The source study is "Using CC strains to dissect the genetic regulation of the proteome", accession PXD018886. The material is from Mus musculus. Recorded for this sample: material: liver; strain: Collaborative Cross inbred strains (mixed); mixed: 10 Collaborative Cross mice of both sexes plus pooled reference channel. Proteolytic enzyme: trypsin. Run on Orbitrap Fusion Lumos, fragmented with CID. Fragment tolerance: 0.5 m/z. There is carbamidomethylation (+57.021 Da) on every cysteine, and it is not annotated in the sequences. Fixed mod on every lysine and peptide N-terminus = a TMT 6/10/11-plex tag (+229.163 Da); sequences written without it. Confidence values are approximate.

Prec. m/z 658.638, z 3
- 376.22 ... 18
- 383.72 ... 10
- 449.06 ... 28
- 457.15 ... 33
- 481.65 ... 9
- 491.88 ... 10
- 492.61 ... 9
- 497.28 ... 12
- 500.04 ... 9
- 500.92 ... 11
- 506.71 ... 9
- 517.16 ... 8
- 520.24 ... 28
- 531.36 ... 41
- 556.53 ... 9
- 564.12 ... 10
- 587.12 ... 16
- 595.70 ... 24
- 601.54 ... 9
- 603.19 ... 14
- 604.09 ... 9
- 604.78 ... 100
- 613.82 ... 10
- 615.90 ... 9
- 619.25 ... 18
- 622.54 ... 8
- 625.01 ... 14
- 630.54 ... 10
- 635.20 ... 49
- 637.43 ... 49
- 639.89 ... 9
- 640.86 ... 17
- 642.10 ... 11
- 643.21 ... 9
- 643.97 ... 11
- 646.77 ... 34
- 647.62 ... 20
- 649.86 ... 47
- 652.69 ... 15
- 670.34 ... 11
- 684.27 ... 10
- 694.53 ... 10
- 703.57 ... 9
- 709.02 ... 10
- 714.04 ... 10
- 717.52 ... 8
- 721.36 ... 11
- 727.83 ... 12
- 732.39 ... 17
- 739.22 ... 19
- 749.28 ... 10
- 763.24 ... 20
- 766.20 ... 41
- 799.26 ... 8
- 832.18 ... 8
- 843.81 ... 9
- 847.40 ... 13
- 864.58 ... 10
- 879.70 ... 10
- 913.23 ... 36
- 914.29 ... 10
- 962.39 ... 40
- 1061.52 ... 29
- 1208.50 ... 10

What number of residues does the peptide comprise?
Length: 14 residues.

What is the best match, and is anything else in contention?
* IEFLDDVM[+15.9949]MDACNR (99%)

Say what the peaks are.
604.78: b8²⁺ | 635.20: y5 | 766.20: y6 | 531.36: b7²⁺ | 962.39: b6 | 913.23: y7 | 457.15: y7²⁺ | 1061.52: b7 | 449.06: y3 | 520.24: y4 | 595.70: b8-H2O²⁺ | 763.24: b11²⁺ | 619.25: b3 | 732.39: b4 | 652.69: p-H2O³⁺ | 847.40: b5 | 727.83: b10²⁺ | 670.34: b9²⁺ | 564.12: y9²⁺ | 914.29: y7+i | 383.72: y6²⁺ | 1208.50: b8 | 506.71: y8²⁺ | 843.81: b12²⁺

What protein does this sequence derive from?
Probable D-lactate dehydrogenase, mitochondrial (Ldhd, Q7TNG8), residues 276 to 289.